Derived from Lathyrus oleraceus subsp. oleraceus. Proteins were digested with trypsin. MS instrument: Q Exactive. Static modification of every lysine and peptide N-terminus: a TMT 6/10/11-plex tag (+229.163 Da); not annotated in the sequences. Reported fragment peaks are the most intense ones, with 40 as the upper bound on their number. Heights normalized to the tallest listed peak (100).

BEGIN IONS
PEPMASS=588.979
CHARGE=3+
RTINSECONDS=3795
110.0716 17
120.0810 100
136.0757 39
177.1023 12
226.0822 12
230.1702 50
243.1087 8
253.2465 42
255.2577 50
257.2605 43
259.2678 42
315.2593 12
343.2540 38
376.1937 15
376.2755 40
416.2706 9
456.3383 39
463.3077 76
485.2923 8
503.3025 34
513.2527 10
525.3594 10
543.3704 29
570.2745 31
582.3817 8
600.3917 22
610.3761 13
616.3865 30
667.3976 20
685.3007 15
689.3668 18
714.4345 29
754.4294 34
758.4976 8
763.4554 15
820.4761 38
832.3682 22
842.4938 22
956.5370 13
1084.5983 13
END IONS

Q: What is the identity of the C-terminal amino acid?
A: R (arginine).

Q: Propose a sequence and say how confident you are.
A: {"SVSLFGIFDGHGGSR": "99%"}

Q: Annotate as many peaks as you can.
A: 110.0716 (H immonium); 120.0810 (F immonium); 230.1702 (intact tag); 376.1937 (y4); 416.2706 (b2); 485.2923 (b3-H2O); 503.3025 (b3); 513.2527 (y5); 570.2745 (y6); 616.3865 (b4); 685.3007 (y7); 763.4554 (b5); 820.4761 (b6); 832.3682 (y8)

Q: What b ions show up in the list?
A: b2, b3, b4, b5 and b6.

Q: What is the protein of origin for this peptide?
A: protein-serine/threonine phosphatase (KIW84_052420, A0A9D4WQ20, Pisum sativum), residues 124 to 138.

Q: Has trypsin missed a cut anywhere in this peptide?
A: Count: 0.